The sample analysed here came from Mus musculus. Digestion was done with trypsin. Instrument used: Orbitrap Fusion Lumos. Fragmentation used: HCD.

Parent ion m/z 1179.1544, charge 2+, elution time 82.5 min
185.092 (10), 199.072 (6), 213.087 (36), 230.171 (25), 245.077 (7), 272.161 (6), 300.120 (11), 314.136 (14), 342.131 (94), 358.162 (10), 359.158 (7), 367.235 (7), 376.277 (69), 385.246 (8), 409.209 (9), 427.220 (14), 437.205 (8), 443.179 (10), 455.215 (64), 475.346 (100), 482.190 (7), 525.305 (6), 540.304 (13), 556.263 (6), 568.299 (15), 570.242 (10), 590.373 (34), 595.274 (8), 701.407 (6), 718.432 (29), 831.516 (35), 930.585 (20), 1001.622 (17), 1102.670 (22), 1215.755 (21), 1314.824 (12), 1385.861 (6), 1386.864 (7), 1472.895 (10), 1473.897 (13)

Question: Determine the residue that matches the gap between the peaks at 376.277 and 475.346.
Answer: The spacing of 99.069 matches valine (V), whose residue mass is 99.068.

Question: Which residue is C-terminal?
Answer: That is lysine (K).

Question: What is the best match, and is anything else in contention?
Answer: DTTPDELLSAVLTAVLQDVK(+229.16) (very high)

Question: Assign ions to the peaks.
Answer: 475.346 -> y2 | 342.131 -> int. PDE | 376.277 -> y1 | 455.215 -> int. PDEL | 213.087 -> int. PD | 831.516 -> y5 | 590.373 -> y3 | 718.432 -> y4 | 230.171 -> tag ion | 1102.670 -> y8 | 1215.755 -> y9 | 930.585 -> y6 | 1001.622 -> y7 | 568.299 -> int. PDELL | 314.136 -> int. TPD | 1473.897 -> y12 isotope | 1314.824 -> y10 | 300.120 -> b3-H2O | 358.162 -> int. DEL | 1472.895 -> y12 | 443.179 -> int. TPDE | 185.092 -> int. PD-CO | 385.246 -> int. LLSA | 245.077 -> int. DE | 1386.864 -> y11 isotope | 1385.861 -> y11 | 701.407 -> y4-NH3 | 199.072 -> b2-H2O | 272.161 -> int. LSA

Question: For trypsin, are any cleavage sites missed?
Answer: No, none.

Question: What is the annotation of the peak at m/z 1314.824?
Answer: For m/z 1314.824, the assignment is y10: the last 10 residues (VLTAVLQDVK), charge 1+.

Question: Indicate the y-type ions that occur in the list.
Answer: y1, y2, y3, y4, y5, y6, y7, y8, y9, y10, y11 and y12.

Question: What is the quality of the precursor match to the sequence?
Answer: Error +0.1 ppm vs. calculated m/z 1179.1543.